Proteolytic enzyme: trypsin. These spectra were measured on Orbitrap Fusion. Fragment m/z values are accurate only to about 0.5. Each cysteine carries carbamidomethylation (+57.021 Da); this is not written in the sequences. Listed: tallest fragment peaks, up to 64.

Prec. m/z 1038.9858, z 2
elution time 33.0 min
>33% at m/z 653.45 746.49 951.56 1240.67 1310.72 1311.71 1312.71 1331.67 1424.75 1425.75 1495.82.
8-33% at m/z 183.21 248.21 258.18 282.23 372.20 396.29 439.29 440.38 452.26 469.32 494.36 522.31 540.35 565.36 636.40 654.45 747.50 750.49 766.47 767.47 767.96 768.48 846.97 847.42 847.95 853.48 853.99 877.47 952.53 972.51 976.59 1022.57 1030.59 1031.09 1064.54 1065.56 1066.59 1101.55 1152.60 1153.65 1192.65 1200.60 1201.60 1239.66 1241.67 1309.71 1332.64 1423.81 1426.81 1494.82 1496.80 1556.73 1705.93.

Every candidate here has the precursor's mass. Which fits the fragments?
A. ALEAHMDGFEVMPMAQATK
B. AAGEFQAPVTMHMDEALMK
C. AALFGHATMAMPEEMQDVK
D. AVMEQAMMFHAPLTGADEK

Answer: A
Matches among the b and y ions: 14 for A, 3 for B, 1 for C and 0 for D.

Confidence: 0.99
Explained peaks:
1424.75  y13
1425.75  y13 isotope
653.45  b6
746.49  y7
1331.67  b12
1332.64  b12 isotope
522.31  b5
768.48  b7
1200.60  b11
494.36  a5
747.50  y7 isotope
1201.60  b11 isotope
1309.71  y12
976.59  y9
972.51  b9
877.47  y8
846.97  y15²⁺
750.49  b7-H2O
1101.55  b10
248.21  y2